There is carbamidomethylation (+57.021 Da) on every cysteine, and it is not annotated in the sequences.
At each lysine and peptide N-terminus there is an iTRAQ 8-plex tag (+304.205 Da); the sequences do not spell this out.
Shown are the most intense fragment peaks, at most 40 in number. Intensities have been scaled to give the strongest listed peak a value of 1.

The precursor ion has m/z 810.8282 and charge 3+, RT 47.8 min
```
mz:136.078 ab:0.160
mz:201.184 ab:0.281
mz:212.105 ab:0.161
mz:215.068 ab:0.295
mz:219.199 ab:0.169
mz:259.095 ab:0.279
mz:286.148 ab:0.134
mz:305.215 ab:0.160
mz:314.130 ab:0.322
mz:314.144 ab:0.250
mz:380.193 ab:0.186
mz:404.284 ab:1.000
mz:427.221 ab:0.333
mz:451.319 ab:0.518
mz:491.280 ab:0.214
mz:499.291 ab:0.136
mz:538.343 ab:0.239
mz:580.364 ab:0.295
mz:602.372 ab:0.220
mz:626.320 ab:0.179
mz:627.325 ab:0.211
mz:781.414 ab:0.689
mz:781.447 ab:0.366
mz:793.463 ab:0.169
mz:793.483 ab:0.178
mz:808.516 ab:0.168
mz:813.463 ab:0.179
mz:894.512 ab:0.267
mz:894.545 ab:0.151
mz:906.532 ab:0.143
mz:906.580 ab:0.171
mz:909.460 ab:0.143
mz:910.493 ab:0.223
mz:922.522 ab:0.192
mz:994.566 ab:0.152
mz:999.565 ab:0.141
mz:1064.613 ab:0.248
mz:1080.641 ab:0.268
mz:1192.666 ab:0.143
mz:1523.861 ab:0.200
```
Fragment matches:
| m/z | ion |
|---|---|
| 451.319 | y1 |
| 580.364 | y2 |
| 793.463 | y4 |
| 404.284 | b1 |
| 602.372 | b3 |
| 813.463 | b5 |
| 999.565 | b7 |
| 906.532 | y14-NH3++ |
| 894.545 | b6-H2O |
| 1080.641 | b8-H2O |
Proposed peptide: VPTPNVSVVDLVINVEK (fairly high, 85%)
Elemental formula: C96[13C]14H188N26[15N]2O32
Monoisotopic mass: 2429.4355 Da
Error: +11.2 ppm
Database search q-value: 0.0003
Observed mass: 2429.463 Da

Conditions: Sampled organism(s): Arachis hypogaea. Sample conditions: run type: fraction series; material: shell; extract: high-pH reversed-phase peptide fraction; itraq channels: mixed treatment conditions. The peptides come from proteins digested with trypsin. Analysis was carried out on TripleTOF 5600.